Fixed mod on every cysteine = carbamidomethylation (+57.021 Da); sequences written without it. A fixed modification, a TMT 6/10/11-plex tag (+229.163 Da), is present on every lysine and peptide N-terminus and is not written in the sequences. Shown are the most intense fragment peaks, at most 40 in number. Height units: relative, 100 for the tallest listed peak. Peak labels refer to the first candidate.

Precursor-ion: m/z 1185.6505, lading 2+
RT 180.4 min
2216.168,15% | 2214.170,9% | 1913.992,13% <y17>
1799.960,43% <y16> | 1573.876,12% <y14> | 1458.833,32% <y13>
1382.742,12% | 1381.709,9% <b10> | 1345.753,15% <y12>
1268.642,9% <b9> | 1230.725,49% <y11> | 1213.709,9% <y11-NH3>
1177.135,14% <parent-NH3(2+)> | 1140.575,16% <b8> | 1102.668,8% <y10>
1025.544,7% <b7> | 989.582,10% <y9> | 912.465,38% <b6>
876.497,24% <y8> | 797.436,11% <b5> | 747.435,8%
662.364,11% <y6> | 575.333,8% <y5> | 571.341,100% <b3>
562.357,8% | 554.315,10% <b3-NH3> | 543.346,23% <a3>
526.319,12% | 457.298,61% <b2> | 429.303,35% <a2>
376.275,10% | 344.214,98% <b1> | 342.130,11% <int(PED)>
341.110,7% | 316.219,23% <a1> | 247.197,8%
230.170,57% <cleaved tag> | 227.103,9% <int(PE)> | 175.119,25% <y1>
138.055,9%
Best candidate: NLNPEDIDQLITISGMVIR (confidence 99%)
Precursor error: +1.6 ppm
Explained intensity: 89%
Cleavages seen: 13 of 18
From protein: DNA replication licensing factor MCM4 (MCM4, P33991)
Protein positions: 273-291
Species: Homo sapiens
Residues whose order the peaks leave open: P4-E5, T12-I13, G15-I18

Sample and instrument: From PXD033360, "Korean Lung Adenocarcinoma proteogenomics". Sample origin: Homo sapiens. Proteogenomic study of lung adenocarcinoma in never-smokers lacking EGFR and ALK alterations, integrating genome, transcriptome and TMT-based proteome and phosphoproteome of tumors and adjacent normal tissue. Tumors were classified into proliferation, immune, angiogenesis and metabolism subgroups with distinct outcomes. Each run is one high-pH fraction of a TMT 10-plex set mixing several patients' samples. Conditions of this sample: material: lung tissue; clinical group: never-smoker lung adenocarcinoma without EGFR or ALK alteration; extract: tryptic peptides, high-pH reversed-phase fraction, global proteome; fraction: 7. Protease used: trypsin. Acquired on Q Exactive with HCD.